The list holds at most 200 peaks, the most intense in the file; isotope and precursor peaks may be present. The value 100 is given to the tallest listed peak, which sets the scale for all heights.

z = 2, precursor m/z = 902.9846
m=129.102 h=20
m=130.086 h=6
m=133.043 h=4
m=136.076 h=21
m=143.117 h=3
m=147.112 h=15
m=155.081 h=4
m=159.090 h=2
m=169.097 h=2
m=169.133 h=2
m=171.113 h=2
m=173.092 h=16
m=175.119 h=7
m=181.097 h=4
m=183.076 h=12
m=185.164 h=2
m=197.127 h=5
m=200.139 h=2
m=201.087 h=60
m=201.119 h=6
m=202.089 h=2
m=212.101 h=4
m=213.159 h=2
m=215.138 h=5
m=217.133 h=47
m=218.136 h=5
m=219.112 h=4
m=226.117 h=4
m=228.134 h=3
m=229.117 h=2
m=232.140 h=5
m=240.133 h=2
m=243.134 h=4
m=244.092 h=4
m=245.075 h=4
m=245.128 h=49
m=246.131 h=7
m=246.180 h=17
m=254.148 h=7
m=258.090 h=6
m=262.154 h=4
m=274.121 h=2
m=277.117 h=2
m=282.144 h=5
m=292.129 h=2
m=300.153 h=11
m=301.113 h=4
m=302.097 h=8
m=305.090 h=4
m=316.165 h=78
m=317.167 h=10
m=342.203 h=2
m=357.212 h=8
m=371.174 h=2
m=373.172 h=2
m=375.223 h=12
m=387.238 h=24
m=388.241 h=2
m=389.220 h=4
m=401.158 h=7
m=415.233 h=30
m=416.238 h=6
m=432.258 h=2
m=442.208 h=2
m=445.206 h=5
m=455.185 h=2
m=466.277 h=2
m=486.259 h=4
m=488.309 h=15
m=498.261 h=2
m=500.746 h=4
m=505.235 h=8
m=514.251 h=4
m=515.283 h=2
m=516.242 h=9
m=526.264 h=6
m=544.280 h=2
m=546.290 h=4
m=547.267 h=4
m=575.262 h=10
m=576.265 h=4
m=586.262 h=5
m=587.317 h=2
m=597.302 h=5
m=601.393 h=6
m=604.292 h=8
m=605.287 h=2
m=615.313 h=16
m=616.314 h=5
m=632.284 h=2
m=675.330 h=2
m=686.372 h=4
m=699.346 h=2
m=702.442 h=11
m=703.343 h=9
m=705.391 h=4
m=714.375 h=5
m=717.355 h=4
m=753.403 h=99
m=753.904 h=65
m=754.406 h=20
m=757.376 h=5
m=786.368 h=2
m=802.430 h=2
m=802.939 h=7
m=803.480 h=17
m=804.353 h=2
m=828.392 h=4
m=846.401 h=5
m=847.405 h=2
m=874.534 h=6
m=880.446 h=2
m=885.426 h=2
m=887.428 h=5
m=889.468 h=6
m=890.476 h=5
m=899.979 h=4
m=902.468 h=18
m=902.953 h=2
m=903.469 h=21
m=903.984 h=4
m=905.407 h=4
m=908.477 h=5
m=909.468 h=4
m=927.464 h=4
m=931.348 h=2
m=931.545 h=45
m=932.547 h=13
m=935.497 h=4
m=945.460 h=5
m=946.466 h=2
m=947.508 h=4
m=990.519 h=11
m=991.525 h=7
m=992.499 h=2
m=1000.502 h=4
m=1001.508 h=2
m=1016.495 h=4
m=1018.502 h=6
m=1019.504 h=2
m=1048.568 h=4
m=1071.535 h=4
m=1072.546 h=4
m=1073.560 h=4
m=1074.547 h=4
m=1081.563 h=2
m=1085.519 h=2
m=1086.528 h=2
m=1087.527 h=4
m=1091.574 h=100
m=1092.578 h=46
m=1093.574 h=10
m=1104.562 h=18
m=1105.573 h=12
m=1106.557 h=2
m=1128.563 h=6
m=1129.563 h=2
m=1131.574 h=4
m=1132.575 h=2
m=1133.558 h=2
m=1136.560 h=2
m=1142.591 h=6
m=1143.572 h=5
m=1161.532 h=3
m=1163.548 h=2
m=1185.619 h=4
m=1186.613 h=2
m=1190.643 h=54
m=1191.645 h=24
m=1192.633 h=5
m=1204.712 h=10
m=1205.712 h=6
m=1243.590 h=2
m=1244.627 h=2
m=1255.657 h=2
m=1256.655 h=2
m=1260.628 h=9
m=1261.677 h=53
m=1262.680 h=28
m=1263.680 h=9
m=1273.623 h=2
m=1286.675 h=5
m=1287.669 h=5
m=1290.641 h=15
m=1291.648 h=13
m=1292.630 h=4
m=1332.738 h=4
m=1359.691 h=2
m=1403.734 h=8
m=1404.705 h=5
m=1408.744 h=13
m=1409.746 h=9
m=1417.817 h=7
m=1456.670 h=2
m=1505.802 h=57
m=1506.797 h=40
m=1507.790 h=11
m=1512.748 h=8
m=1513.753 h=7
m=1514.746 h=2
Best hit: EAVPFAVC(cam)GATTLLEVK
Probability: 0.90
Modified residues: carbamidomethylation on C8
Mass error: +5.9 ppm
Matched intensity: 67%
Cleavages seen: 14 of 16
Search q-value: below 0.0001
Organism: Nasonia vitripennis
Order taken from the database: E1-A2, G9-A10
Peak identities: 129.102 y1-H2O | 130.086 y1-NH3 | 133.043 immonium C(cam) | 143.117 internal AV-CO | 147.112 y1 | 169.133 internal VP-CO | 171.113 internal AV | 173.092 a2 | 183.076 b2-H2O | 197.127 internal VP | 201.087 b2 | 202.089 b2 iso1 | 215.138 internal TL | 217.133 internal PF-CO | 218.136 internal PF-CO iso1 | 219.112 internal FA | 229.117 internal EV | 243.134 internal LE | 245.128 internal PF | 246.131 internal PF iso1 | 246.180 y2 | 282.144 b3-H2O | 300.153 b3 | 316.165 internal PFA | 317.167 internal PFA iso1 | 342.203 internal LEV | 357.212 y3-H2O | 375.223 y3 | 415.233 internal AVPF | 416.238 internal AVPF iso1 | 466.277 y9^2 | 488.309 y4 | 526.264 b5-H2O | 544.280 b5 | 546.290 y10^2 | 575.262 internal PFAVC(cam) | 576.265 internal PFAVC(cam) iso1 | 587.317 y11-NH3^2 | 597.302 b6-H2O | 601.393 y5 | 615.313 b6 | 616.314 b6 iso1 | 632.284 internal PFAVC(cam)G | 702.442 y6 | 714.375 b7 | 753.403 y14^2 | 753.904 y14^2 iso1 | 754.406 y14^2 iso2 | 802.939 y15^2 | 803.480 y7 | 931.545 y9 | 932.547 y9 iso1 | 1073.560 y10-H2O | 1074.547 y10-NH3 | 1091.574 y10 | 1092.578 y10 iso1 | 1093.574 y10 iso2 | 1190.643 y11 | 1191.645 y11 iso1 | 1261.677 y12 | 1262.680 y12 iso1 | 1263.680 y12 iso2 | 1408.744 y13 | 1409.746 y13 iso1 | 1505.802 y14 | 1506.797 y14 iso1 | 1507.790 y14 iso2

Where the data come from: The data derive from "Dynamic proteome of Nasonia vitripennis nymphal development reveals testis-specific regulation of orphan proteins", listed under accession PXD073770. Sample: Nasonia vitripennis. The proteins underwent trypsin digestion. The instrument in this experiment was Q Exactive HF.